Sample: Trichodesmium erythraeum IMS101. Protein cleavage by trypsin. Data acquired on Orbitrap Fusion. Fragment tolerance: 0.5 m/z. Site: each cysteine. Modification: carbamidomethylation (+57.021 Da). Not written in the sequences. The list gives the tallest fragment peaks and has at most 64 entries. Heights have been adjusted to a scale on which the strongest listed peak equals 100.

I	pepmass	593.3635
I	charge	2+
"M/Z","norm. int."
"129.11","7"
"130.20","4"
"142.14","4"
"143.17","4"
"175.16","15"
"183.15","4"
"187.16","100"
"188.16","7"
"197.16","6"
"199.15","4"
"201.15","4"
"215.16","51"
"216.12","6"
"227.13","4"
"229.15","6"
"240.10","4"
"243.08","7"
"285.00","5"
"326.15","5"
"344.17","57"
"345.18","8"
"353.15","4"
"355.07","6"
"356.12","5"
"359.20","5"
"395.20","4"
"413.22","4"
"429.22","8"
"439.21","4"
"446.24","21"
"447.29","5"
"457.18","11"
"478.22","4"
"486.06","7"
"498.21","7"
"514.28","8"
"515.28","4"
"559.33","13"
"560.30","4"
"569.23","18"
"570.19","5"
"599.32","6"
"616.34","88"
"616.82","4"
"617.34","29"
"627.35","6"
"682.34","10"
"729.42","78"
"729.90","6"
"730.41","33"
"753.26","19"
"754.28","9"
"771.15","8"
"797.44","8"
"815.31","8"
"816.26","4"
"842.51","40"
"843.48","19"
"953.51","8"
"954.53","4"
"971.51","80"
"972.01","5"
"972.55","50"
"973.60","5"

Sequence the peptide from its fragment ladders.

For precursor m/z 593.3635 and charge 2+: neutral mass 1184.712 Da.

The y ladder begins at 19.018 (water plus a proton) and is read from the C-terminus:
y1 175.16: +156.14 = R
y3 359.20: +184.04 = a gap that could be A + L/I, or P + S
y4 446.24: +87.04 = S
y5 559.33: +113.09 = L/I
y6 616.34: +57.01 = G
y7 729.42: +113.08 = L/I
y8 842.51: +113.09 = L/I
y9 971.51: +129.00 = E
The gap from the last y ion to the whole peptide (MH+) is 214.21, which corresponds to a gap that could be D + V, or L/I + T

The b series goes from the N-terminus, and its starting value is a proton (1.007):
b2 215.16: +214.15 = a gap that could be D + V, or L/I + T
b3 344.17: +129.01 = E
b4 457.18: +113.01 = L/I
b6 627.35: +170.17 = a gap that could be A + V, or G + L/I

These singly charged ions give only part of the sequence: [214.15]ELLGLS[184.04]R. L is written for L/I.

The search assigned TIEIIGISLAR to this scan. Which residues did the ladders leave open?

TI accounts for the 214.15 gap (calc. 214.132).
LA accounts for the 184.04 gap (calc. 184.121).
Whole peptide: calculated 1184.713 Da, measured 1184.712.

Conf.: very strong
Marked peaks:
- 175.16: y1
- 187.16: a2
- 197.16: b2-18
- 215.16: b2
- 229.15: y2-17
- 326.15: b3-18
- 344.17: b3
- 359.20: y3
- 429.22: a4 or y4-17
- 439.21: b4-18
- 446.24: y4
- 447.29: y4 isotope
- 457.18: b4
- 559.33: y5
- 560.30: y5 isotope
- 616.34: y6
- 627.35: b6
- 729.42: y7
- 842.51: y8
- 843.48: y8 isotope
- 953.51: y9-18
- 971.51: y9